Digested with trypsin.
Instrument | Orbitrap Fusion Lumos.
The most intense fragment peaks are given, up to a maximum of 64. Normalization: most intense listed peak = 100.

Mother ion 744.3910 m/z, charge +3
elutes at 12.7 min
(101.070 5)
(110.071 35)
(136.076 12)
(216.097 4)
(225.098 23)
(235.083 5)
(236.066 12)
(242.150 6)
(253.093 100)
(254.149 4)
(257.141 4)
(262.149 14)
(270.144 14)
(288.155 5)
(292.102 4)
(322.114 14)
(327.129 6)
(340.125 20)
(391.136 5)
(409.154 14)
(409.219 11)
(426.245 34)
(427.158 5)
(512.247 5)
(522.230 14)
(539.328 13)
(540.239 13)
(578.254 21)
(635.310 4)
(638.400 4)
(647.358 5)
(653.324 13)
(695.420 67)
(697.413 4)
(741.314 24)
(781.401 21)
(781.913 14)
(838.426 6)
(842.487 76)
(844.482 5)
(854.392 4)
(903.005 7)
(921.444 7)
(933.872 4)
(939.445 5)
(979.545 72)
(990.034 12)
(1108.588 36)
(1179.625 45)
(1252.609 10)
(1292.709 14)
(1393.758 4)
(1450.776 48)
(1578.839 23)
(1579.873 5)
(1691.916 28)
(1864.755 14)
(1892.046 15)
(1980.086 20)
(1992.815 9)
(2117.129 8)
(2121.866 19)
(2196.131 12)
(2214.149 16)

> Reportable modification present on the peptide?
Modifications to report: none.

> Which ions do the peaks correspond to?
426.25 → y4
539.33 → y5 +L
638.40 → y6 +V
695.42 → y7 +G
842.49 → y8 +F
979.55 → y9 +H
1108.59 → y10 +E
1179.63 → y11 +A
1292.71 → y12 +L
1393.76 → y13 +T
1450.78 → y14 +G
1578.84 → y15 +Q
1691.92 → y16 +L
903.01 → y17(2+) +L
1892.05 → y18 +S
990.03 → y19(2+) +S
253.09 → b2 +DH
340.13 → b3 +S
427.16 → b4 +S
540.24 → b5 +L
653.32 → b6 +L
939.45 → b9 +QGT
1252.61 → b12 +LAE
409.22 → y4-NH3
781.40 → y15-NH3(2+)
235.08 → b2-H2O
322.11 → b3-H2O
522.23 → b5-H2O
635.31 → b6-H2O
921.44 → b9-H2O
225.10 → a2
512.25 → a5
242.15 → internal LQ
270.14 → internal SSL-H2O
288.16 → internal SSL
101.07 → immonium Q
110.07 → immonium H

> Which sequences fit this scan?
{"DHSSLLQGTLAEHFGVLPGPR": 0.99}

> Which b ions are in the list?
b2, b3, b4, b5, b6, b9 and b12.